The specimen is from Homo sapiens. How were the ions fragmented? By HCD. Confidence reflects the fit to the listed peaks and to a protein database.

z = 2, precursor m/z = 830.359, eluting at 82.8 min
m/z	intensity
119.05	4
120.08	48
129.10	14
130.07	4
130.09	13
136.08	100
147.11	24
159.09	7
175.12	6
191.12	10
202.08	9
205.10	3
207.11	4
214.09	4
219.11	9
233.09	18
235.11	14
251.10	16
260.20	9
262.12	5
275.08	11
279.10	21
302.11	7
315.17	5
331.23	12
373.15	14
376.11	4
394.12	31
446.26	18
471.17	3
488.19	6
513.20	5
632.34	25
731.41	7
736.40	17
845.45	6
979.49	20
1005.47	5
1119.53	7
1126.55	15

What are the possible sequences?
YDDFNC[Carbamidomethyl]NVWDALK
Conf.: near certain, 99%

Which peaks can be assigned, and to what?
136.08: immonium Y | 120.08: immonium F | 394.12: b3 | 632.34: y5 | 147.11: y1 | 279.10: b2 | 446.26: y4 | 251.10: a2 | 129.10: y1-H2O | 373.15: int. WDA | 130.09: y1-NH3 | 331.23: y3 | 275.08: int. NC[Carbamidomethyl] | 260.20: y2 | 731.41: y6 | 159.09: immonium W | 1119.53: y9 | 302.11: int. WD | 845.45: y7 | 488.19: int. NC[Carbamidomethyl]NV | 262.12: int. FN | 376.11: b3-H2O

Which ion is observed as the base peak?
m/z 136.08 = immonium Y; the immonium ion of tyrosine.

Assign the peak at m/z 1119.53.
Ion y9 is the peak at m/z 1119.53: the last 9 residues (NCNVWDALK), charge 1+.

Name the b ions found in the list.
b2 and b3.

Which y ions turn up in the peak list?
y1, y2, y3, y4, y5, y6, y7 and y9.